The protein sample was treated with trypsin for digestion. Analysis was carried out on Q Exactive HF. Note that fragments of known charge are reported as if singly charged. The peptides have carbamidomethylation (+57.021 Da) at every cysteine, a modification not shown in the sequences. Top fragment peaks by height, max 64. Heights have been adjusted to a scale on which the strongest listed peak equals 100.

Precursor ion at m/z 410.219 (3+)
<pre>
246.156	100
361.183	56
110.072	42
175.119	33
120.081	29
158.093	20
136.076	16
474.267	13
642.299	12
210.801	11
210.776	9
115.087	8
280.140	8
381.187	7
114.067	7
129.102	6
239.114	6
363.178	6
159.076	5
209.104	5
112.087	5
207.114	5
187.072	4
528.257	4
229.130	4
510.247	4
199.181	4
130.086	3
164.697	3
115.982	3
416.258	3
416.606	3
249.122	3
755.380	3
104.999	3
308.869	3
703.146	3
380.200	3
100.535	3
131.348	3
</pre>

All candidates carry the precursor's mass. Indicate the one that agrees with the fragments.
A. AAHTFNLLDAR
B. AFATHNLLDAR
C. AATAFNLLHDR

AAHTFNLLDAR, option A. Matched b and y ion counts: 9 for A, 7 for B and 1 for C.

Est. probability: 99%
Assigned peaks: 246.16 = y2 | 361.18 = y3 | 110.07 = immonium H | 175.12 = y1 | 120.08 = immonium F | 158.09 = y1-NH3 | 474.27 = y4 | 642.30 = b6 | 115.09 = a2 | 280.14 = b3 | 381.19 = b4 | 239.11 = int HT | 363.18 = b4-H2O | 159.08 = int DA-CO | 209.10 = int AH | 112.09 = immonium R-NH3 | 187.07 = int DA | 528.26 = b5 | 229.13 = y2-NH3 | 510.25 = b5-H2O | 249.12 = int TF | 755.38 = b7